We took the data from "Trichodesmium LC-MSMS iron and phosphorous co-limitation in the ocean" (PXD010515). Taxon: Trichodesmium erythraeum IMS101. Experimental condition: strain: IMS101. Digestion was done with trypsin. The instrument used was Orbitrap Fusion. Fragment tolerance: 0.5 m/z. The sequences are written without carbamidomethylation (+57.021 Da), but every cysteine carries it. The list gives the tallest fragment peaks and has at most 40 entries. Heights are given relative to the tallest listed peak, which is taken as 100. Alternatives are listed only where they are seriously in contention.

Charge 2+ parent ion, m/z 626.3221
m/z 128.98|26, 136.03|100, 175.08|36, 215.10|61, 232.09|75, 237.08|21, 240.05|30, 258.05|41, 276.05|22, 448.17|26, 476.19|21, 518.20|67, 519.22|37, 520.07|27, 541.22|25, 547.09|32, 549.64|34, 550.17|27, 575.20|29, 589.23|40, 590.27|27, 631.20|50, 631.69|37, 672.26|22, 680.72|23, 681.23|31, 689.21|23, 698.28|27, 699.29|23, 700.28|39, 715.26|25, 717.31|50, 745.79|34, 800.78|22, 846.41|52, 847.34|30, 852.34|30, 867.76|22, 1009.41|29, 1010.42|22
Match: ELYEQAPVFR
How sure: almost certain, 99%
Formula: C58H86N14O17; Monoisotopic mass: 1250.6295 Da; Error: +0.1 ppm; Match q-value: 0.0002; Observed mass: 1250.630 Da; Stretches of unproven order: E1-L2, P7-F9
Marked peaks:
immonium Y: 136.03
y1: 175.08
a2: 215.10
y4: 518.20
y5: 589.23
y6: 717.31
y7: 846.41
y7 isotope: 847.34
y8: 1009.41
y8 isotope: 1010.42